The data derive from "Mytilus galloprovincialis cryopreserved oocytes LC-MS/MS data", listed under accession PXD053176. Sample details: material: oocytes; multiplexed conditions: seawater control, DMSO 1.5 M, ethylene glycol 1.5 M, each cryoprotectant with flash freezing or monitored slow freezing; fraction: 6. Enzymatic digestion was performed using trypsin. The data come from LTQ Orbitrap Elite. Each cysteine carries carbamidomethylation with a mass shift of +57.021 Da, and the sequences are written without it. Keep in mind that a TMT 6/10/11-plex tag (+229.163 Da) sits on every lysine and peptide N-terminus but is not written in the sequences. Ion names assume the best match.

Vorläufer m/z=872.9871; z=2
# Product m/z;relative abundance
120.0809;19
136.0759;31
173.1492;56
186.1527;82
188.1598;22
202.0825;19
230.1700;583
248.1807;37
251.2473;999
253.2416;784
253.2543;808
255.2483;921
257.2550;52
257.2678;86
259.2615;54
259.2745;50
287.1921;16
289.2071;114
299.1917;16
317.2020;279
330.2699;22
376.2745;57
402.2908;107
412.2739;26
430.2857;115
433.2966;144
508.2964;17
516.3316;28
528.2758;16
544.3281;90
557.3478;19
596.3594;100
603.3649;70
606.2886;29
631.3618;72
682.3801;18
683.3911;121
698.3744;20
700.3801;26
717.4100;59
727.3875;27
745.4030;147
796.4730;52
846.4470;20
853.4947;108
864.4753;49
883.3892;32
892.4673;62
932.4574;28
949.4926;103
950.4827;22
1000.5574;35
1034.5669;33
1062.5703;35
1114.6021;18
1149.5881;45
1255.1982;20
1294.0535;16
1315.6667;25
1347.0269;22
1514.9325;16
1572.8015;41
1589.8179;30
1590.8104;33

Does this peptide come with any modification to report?
No.

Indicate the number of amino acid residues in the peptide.
Length: 12 residues.

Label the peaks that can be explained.
120.08: immonium F, 136.08: immonium Y, 230.17: cleaved tag, 289.21: a1, 317.20: b1, 376.27: y1, 402.29: a2, 412.27: b2-H2O, 430.29: b2, 433.30: y2, 516.33: a3, 544.33: b3, 596.36: y3, 603.36: a4, 631.36: b4, 683.39: y4, 717.41: a5, 727.39: b5-H2O, 745.40: b5, 796.47: y5, 853.49: y6, 864.48: precursor-NH3++, 892.47: b6, 932.46: b7-NH3, 949.49: b7, 1000.56: y7, 1062.57: b8, 1114.60: y8

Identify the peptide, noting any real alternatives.
SINSNFGLSYGK (confidence 99%)

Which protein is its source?
Vitellinogen open beta-sheet domain-containing protein (MGAL_10B011716, A0A8B6HL13), residues 657 to 668 (other genes whose proteins hold it: 1).

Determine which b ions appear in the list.
b1, b2, b3, b4, b5, b6, b7 and b8.

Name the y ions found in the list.
y1, y2, y3, y4, y5, y6, y7 and y8.